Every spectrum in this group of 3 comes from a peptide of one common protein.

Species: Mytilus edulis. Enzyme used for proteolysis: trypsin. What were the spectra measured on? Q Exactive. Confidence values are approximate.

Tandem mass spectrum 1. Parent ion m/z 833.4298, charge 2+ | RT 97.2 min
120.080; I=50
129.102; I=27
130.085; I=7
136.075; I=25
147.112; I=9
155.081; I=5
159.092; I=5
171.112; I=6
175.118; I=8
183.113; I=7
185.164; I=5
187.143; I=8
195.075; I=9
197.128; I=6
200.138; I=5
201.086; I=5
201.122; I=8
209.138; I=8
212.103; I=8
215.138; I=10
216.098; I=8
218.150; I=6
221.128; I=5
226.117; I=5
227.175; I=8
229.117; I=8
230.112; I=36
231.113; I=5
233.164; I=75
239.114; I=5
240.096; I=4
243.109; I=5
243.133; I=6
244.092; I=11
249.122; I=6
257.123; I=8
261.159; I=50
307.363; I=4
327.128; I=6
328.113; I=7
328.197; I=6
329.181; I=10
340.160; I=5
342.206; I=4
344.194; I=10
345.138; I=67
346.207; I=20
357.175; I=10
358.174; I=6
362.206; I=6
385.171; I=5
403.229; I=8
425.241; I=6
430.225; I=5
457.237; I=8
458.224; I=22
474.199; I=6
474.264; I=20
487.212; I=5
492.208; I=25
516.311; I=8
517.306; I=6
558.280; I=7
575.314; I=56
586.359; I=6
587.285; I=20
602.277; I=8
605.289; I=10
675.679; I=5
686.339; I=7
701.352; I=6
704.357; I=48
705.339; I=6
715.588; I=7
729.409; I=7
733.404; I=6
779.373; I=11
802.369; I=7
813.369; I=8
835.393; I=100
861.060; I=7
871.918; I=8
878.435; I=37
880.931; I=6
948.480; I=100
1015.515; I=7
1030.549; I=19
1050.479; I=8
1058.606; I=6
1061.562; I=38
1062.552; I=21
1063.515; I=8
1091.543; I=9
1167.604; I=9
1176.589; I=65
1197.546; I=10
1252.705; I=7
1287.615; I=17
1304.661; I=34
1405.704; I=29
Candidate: IFTQDIIMETQQAK - 99%
Annotated peaks: {"F immonium": 120.08, "y1-H2O": 129.10, "y1-NH3": 130.09, "y1": 147.11, "y2-H2O": 200.14, "y2-NH3": 201.12, "TQ-H2O internal": 212.10, "QD-CO internal": 216.10, "y2": 218.15, "FT-CO internal": 221.13, "II internal": 227.18, "DI internal": 229.12, "TQ internal": 230.11, "FT-H2O internal": 231.11, "a2": 233.16, "QD internal": 244.09, "FT internal": 249.12, "QQ internal": 257.12, "b2": 261.16, "TQD-H2O internal": 327.13, "y3-H2O": 328.20, "y3-NH3": 329.18, "TQQ-H2O internal": 340.16, "b3-H2O": 344.19, "TQD internal": 345.14, "y3": 346.21, "QDI internal": 357.18, "TQQ internal": 358.17, "b3": 362.21, "y4-NH3": 457.24, "TQDI internal": 458.22, "y4": 474.26, "ETQQ internal": 487.21, "FTQD internal": 492.21, "y5-NH3": 558.28, "y5": 575.31, "b5-H2O": 587.29, "b5": 605.29, "y6-H2O": 686.34, "b6-NH3": 701.35, "y6": 704.36, "y7": 835.39, "y8": 948.48, "y9": 1061.56, "b9": 1091.54, "y10": 1176.59, "y11-NH3": 1287.62, "y11": 1304.66, "y12": 1405.70}

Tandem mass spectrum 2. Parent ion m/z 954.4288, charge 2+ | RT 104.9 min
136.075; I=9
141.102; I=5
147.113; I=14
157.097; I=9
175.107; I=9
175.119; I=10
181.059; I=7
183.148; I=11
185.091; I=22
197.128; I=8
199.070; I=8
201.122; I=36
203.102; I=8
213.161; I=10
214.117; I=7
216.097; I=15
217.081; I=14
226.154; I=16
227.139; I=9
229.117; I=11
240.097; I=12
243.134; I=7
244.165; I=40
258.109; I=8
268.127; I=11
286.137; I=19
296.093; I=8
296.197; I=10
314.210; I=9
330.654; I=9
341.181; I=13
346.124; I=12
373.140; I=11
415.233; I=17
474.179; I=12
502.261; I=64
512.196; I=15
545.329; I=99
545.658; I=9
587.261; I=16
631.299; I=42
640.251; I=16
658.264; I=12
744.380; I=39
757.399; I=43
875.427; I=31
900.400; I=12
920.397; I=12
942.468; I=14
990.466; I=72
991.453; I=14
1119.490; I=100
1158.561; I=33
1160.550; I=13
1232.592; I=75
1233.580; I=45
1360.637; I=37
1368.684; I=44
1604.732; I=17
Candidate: TTTDEQLEDMLESGNPK - 99%
Annotated peaks: {"y1": 147.11, "a2": 175.11, "b2-H2O": 185.09, "TD-H2O internal": 199.07, "b2": 203.10, "TD internal": 217.08, "y2-H2O": 226.15, "y2-NH3": 227.14, "EQ-H2O internal": 240.10, "LE internal": 243.13, "y2": 244.17, "EQ internal": 258.11, "b3-H2O": 286.14, "y3-NH3": 341.18, "TDE internal": 346.12, "y4": 415.23, "TDEQ internal": 474.18, "y5": 502.26, "y6": 631.30, "b6-H2O": 658.26, "y7": 744.38, "y8": 875.43, "b8-H2O": 900.40, "y9": 990.47, "y10": 1119.49, "y11": 1232.59, "y12": 1360.64, "y14": 1604.73}

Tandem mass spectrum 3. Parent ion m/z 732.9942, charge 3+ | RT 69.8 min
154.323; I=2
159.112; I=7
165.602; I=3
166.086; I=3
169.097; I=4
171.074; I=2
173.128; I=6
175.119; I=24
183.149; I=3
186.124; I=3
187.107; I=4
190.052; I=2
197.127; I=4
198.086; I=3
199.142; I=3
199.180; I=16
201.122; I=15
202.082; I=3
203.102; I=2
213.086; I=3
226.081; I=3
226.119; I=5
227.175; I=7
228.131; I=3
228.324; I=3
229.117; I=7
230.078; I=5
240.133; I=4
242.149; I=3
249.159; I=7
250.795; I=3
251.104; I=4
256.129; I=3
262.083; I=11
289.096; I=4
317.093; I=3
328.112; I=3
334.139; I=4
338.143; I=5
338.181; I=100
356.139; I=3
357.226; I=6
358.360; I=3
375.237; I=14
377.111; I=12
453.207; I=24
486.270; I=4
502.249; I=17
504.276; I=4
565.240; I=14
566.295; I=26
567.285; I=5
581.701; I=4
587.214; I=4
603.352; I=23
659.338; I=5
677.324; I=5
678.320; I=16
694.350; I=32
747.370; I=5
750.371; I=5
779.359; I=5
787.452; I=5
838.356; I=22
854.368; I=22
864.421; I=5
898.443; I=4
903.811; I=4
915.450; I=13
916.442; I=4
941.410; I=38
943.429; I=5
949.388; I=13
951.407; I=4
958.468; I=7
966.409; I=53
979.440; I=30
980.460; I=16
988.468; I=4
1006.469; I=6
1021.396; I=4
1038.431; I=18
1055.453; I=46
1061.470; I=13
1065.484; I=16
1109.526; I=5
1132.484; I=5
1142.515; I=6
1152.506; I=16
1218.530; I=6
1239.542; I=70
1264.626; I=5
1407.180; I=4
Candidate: KFVEVM[Oxidation]NDYNSC[Carbamidomethyl]QIDYR - 99%
Annotated peaks: {"y1": 175.12, "VE-CO internal": 201.12, "NS internal": 202.08, "VE internal": 229.12, "ND internal": 230.08, "QI internal": 242.15, "M[Oxidation]N internal": 262.08, "C[Carbamidomethyl]Q internal": 289.10, "y2": 338.18, "b3-H2O": 357.23, "b3": 375.24, "M[Oxidation]ND internal": 377.11, "y3": 453.21, "b4-H2O": 486.27, "b4": 504.28, "y4": 566.30, "b5": 603.35, "y5-NH3": 677.32, "y5": 694.35, "b6": 750.37, "y13-H2O++": 838.36, "y6": 854.37, "b7": 864.42, "b8-CH4SO": 915.45, "y7": 941.41, "b8": 979.44, "y8-NH3": 1038.43, "y8": 1055.45, "b9": 1142.52, "y9": 1218.53, "b10-NH3": 1239.54}

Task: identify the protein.
STX1A (MEDL_1266, A0A8S3PPB4).

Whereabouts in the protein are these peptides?
KFVEVMNDYNSCQIDYR (128-144), TTTDEQLEDMLESGNPK (161-177), IFTQDIIMETQQAK (178-191).

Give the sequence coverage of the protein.
Of the 291 residues in the protein, the peptides cover 48, or 16%.